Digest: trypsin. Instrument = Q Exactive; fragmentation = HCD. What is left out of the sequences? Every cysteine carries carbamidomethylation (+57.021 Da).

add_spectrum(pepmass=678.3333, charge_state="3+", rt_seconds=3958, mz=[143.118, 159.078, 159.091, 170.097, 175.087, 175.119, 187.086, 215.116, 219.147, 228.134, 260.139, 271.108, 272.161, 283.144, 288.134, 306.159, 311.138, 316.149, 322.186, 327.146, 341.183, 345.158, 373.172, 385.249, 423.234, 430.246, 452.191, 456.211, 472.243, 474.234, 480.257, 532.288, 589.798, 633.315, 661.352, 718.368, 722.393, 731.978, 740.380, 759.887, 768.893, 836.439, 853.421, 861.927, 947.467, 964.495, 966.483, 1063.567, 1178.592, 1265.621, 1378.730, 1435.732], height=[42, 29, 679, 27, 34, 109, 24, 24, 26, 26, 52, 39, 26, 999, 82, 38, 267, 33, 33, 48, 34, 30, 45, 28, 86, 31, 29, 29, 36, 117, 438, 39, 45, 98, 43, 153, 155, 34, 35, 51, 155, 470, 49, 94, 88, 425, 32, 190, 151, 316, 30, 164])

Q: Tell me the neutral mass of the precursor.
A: In daltons, 2031.978, from (m/z − 1.00728) × 3.

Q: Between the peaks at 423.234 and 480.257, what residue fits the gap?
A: The observed gap, 57.023, agrees with the residue mass of glycine (G), 57.021.

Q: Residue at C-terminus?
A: R (arginine).

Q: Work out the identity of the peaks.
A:
175.119  y1 +R
322.186  y2 +F
423.234  y3 +T
480.257  y4 +G
722.393  y5 +K(gg)
836.439  y6 +N
964.495  y7 +Q
1063.567  y8 +V
532.288  y8++
1178.592  y9 +D
589.798  y9++
1265.621  y10 +S
633.315  y10++
1435.732  y12 +GL
718.368  y12++
768.893  y13++ +T
861.927  y14++ +W
311.138  b2 +YF
947.467  y7-NH3
474.234  y7-NH3++
759.887  y13-H2O++
853.421  y14-NH3++
283.144  a2
159.078  TG internal
228.134  VQ internal
260.139  WT-CO internal
272.161  TGL internal
288.134  WT internal
316.149  LSD internal
327.146  WTG-H2O internal
345.158  WTG internal
373.172  GLSD internal
159.091  immonium W

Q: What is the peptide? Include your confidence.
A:
* YFWTGLSDVQNK(gg)GTFR [99%]

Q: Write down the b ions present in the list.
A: b2.

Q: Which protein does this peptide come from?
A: Macrophage mannose receptor 1 (Mrc1, Q61830), residues 562 to 577.